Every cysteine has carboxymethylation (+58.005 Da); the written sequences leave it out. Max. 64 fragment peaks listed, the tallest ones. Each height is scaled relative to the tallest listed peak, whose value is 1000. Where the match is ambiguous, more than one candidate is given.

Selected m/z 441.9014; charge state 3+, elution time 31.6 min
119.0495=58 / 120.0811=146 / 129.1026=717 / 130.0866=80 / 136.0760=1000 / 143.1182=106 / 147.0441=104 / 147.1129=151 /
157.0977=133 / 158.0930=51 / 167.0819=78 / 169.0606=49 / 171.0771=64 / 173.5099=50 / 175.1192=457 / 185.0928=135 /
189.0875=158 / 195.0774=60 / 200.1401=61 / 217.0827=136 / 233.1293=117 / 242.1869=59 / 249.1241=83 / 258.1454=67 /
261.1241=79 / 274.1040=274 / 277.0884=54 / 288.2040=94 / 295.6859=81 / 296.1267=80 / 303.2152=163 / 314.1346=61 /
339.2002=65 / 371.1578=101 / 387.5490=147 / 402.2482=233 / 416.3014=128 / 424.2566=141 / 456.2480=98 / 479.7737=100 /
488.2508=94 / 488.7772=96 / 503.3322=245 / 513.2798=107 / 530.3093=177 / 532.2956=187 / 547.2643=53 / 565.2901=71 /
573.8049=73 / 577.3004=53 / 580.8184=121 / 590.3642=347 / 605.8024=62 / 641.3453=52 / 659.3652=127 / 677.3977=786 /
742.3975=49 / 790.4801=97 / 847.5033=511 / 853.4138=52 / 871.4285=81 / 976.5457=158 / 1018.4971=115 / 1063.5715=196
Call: YPSEGLSSSLKR
Confidence: 99%
Error: -0.5 ppm; Share of listed intensity explained: 67%; Bonds covered: 11 of 11; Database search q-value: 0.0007; Protein match: Uncharacterized protein (MEDL_7520, A0A8S3QCA1); Residues: 791-802; Residues whose order the peaks leave open: none
Fragment annotation: 136.0760 -> Y immonium | 157.0977 -> internal PS-CO | 158.0930 -> y(1)-NH3 | 167.0819 -> internal PS-H2O | 175.1192 -> y(1) | 185.0928 -> internal PS | 189.0875 -> internal SE-CO | 200.1401 -> y(3)-NH3++ | 217.0827 -> internal SE | 233.1293 -> a(2) | 242.1869 -> internal LK | 258.1454 -> internal GLS | 261.1241 -> b(2) | 274.1040 -> internal SEG | 295.6859 -> y(5)++ | 296.1267 -> internal PSE-H2O | 303.2152 -> y(2) | 314.1346 -> internal PSE | 339.2002 -> y(6)++ | 371.1578 -> internal PSEG | 387.5490 -> y(11)+++ | 416.3014 -> y(3) | 424.2566 -> y(8)++ | 479.7737 -> y(9)-H2O++ | 488.7772 -> y(9)++ | 503.3322 -> y(4) | 532.2956 -> y(10)++ | 580.8184 -> y(11)++ | 590.3642 -> y(5) | 677.3977 -> y(6) | 790.4801 -> y(7) | 847.5033 -> y(8) | 976.5457 -> y(9) | 1063.5715 -> y(10)

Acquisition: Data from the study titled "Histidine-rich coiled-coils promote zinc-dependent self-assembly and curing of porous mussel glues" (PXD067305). The sample is from Mytilus edulis. Digestion of the proteins employed trypsin. Measurements were performed with Orbitrap Fusion as the instrument.